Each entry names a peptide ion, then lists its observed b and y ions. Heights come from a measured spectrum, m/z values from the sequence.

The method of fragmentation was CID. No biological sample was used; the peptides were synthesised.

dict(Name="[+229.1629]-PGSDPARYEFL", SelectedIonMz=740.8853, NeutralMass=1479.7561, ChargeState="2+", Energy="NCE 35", mzs=[384.244,455.751,471.276,537.282,586.303,601.804,675.338,895.467], intensities=[1,3,2,1,96,13,6,100], ann=["b2","b7^2+","b3","b8^2+","b4","b9^2+","b10^2+","y7"])

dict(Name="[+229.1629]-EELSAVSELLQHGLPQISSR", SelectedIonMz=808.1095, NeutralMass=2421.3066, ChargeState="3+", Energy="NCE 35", mzs=[262.151,344.193,349.183,359.213,462.267,488.255,497.775,561.804,590.326,601.339,618.346,674.888,687.378,688.371,739.410,759.409,782.926,783.422,800.462,811.933,832.460,857.484,858.477,867.979,868.475,911.495,917.001,945.509,968.037,981.031,994.543,1032.558,1037.573,1074.552,1081.089,1122.601,1124.605,1187.636,1235.686,1300.720,1348.770,1428.778,1565.837,1735.943], intensities=[1,1,5,2,3,6,20,1,3,7,6,11,100,39,1,28,5,28,8,28,1,90,64,3,75,1,2,6,3,10,60,3,14,29,1,19,7,22,7,15,2,21,1,1], ann=["y2","y6^2+","y3","b1","y4","b2","y9^2+","y10^2+","y5","b3","y11^2+","y12^2+","y6","b4","y13^2+","b5","y14^2+","b12^2+","y7","b13^2+","y15^2+","y8","b6","y16^2+","b14^2+","y17^2+","b15^2+","b7","y18^2+","b16^2+","y9","y19^2+","b17^2+","b8","b18^2+","y10","b19^2+","b9","y11","b10","y12","b11","b12","b14"])

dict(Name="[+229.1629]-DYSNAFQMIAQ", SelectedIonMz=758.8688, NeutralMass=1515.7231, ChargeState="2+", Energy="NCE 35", mzs=[331.198,345.197,462.238,590.297,595.292,709.335,737.365,780.373,927.441,1055.500,1172.541,1186.540,1299.624,1370.661], intensities=[13,33,7,20,27,27,87,27,40,40,13,40,100,60], ann=["y3","b1","y4","y5","b3","b4","y6","b5","b6","b7","y10","b8","b9","b10"])

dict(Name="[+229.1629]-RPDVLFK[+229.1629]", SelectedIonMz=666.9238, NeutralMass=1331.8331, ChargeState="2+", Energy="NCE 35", mzs=[376.276,386.271,479.290,483.324,523.344,598.351,636.428,697.419,735.497,810.503,850.524,947.576,957.572], intensities=[25,35,2,2,15,100,26,7,100,7,1,71,13], ann=["y1","b1","b6^2+","b2","y2","b3","y3","b4","y4","b5","y5","y6","b6"])

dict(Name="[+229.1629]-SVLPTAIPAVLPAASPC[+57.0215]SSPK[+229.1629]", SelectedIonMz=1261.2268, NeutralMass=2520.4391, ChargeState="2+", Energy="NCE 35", mzs=[376.276,416.271,473.328,529.355,560.361,615.821,626.407,647.393,672.363,727.455,798.492,805.942,807.423,862.484,898.003,904.476,911.576,948.527,991.508,997.053,1008.629,1062.545,1079.666,1103.129,1133.582,1178.735,1230.635,1291.819,1343.719,1388.871,1442.787,1459.909,1513.825,1530.946,1610.877,1617.978,1723.961,1794.999,1962.093,1993.099], intensities=[6,9,17,28,3,1,2,2,2,8,37,3,2,2,1,21,96,3,15,8,2,6,4,3,7,21,72,23,23,5,7,3,3,8,100,10,16,4,3,15], ann=["y1","b2","y2","b3","y3","y10^2+","b4","y4","y11^2+","b5","b6","y14^2+","y5","y15^2+","y16^2+","y6","b7","y17^2+","y7","y18^2+","b8","y8","b9","y20^2+","y9","b10","y10","b11","y11","b12","y12","b13","y13","b14","y14","b15","y15","y16","b18","y18"])

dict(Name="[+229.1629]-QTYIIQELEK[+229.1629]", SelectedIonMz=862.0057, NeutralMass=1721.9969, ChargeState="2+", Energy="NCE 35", mzs=[358.229,376.276,459.276,505.318,618.402,622.340,735.424,747.445,848.508,875.504,976.567,988.588,1101.672,1105.609,1218.693,1264.735,1347.736,1365.783], intensities=[35,53,33,36,74,74,100,41,61,41,29,95,54,53,30,33,50,64], ann=["b1","y1","b2","y2","y3","b3","b4","y4","b5","y5","b6","y6","y7","b7","b8","y8","b9","y9"])

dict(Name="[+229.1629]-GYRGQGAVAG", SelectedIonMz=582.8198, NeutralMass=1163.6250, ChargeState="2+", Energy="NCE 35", mzs=[246.145,287.192,396.222,424.732,450.255,460.251,502.262,509.785,545.304,559.283,606.356,663.378,715.385,791.436,848.458,878.448,919.495,1018.563], intensities=[1,1,5,8,3,61,5,83,100,3,5,2,2,2,2,2,16,8], ann=["y3","b1","b5^2+","b6^2+","b2","b7^2+","y6","b8^2+","b9^2+","y7","b3","b4","y8","b5","b6","y9","b7","b8"])

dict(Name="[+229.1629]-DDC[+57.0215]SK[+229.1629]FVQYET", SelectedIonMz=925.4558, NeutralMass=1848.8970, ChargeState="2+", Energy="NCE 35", mzs=[345.197,460.224,532.776,606.310,620.255,655.844,707.287,719.874,801.405,865.927,1064.545,1143.625,1211.613,1230.657,1310.682,1390.687,1438.740,1505.714], intensities=[5,20,9,24,3,37,2,98,51,100,5,3,7,2,12,13,3,5], ann=["b1","b2","b5^2+","b6^2+","b3","b7^2+","b4","b8^2+","b9^2+","b10^2+","b5","y7","b6","y8","b7","y9","b8","y10"])

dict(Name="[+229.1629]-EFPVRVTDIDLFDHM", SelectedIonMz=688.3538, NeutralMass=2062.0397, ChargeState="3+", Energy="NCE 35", mzs=[287.117,359.213,402.144,429.755,506.281,529.813,549.213,553.745,587.327,603.334,643.869,662.297,701.382,702.402,757.924,777.324,779.390,831.459,852.924,888.972,890.408,957.572], intensities=[5,2,2,3,4,2,2,3,43,1,4,11,46,11,18,2,1,16,2,100,47,2], ann=["y2","b1","y3","b5^2+","b2","b7^2+","y4","y9^2+","b8^2+","b3","b9^2+","y5","b10^2+","b4","b11^2+","y6","y13^2+","b12^2+","y14^2+","b13^2+","y7","b6"])

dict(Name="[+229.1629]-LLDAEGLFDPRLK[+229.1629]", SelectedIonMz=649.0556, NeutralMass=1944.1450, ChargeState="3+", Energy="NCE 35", mzs=[371.760,376.276,489.360,571.365,587.861,687.901,742.514,771.445,801.956,941.551,1203.646], intensities=[100,3,4,5,3,5,1,2,1,1,25], ann=["y4^2+","y1","y2","b3","y8^2+","y10^2+","y4","b5","y12^2+","b7","b9"])

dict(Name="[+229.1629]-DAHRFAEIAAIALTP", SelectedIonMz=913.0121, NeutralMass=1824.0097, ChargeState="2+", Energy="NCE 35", mzs=[345.197,528.775,620.835,656.398,712.896,740.917,748.415,769.482,804.957,855.480,856.463,1056.542,1169.626,1311.701,1424.785,1480.827], intensities=[2,1,2,15,22,2,56,1,60,100,36,1,1,1,1,1], ann=["b1","b7^2+","b9^2+","y7","b11^2+","y14^2+","b12^2+","y8","b13^2+","b14^2+","b5","b7","b8","b10","b11","y14"])

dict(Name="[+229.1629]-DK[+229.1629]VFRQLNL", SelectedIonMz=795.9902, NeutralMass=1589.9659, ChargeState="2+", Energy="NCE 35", mzs=[345.197,474.800,487.287,552.850,616.879,623.895,643.389,673.421,702.455,730.443,790.457,801.523,889.525,948.592,1104.693,1246.783,1345.836], intensities=[8,2,1,12,6,100,5,14,5,78,1,3,4,4,2,8,1], ann=["b1","b4^2+","y4","b5^2+","b6^2+","y8^2+","y5","b7^2+","b2","b8^2+","y6","b3","y7","b4","b5","y8","b7"])